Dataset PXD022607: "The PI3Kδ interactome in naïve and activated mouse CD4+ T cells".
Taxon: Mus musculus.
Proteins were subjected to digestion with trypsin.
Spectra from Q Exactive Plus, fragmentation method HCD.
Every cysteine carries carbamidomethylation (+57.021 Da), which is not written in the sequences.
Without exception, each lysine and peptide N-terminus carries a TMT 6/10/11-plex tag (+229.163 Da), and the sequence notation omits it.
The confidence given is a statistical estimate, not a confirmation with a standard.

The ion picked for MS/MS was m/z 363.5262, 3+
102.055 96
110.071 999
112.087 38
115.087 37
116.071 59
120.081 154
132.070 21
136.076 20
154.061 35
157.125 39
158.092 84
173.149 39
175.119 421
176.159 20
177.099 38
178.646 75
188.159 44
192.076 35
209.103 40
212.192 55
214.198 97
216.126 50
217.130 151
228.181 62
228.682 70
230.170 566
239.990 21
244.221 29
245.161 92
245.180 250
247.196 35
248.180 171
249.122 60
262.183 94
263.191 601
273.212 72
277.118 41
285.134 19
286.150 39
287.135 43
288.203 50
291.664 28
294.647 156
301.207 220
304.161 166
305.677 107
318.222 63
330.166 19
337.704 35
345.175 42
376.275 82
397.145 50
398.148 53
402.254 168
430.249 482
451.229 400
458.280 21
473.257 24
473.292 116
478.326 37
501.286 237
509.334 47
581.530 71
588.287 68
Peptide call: DGVHFER, probability 90%
Chemical formula: C45[13C]4H74N13[15N]O14
Monoisotopic mass: 1087.5613 Da
Precursor mass error: -4.2 ppm
Share of listed intensity explained: 47%
Cleavages seen: 4 of 6
Source protein: Phosphoethanolamine/phosphocholine phosphatase (Phospho1, Q8R2H9)
Protein's organism: Mus musculus
Matched peaks: 102.06 imm(E) | 110.07 imm(H) | 112.09 imm(R-NH3) | 120.08 imm(F) | 158.09 y1-NH3 | 175.12 y1 | 230.17 whole tag | 286.15 y2-H2O | 287.14 y2-NH3 | 294.65 y4++ | 304.16 y2 | 451.23 y3 | 473.29 a3 | 501.29 b3 | 588.29 y4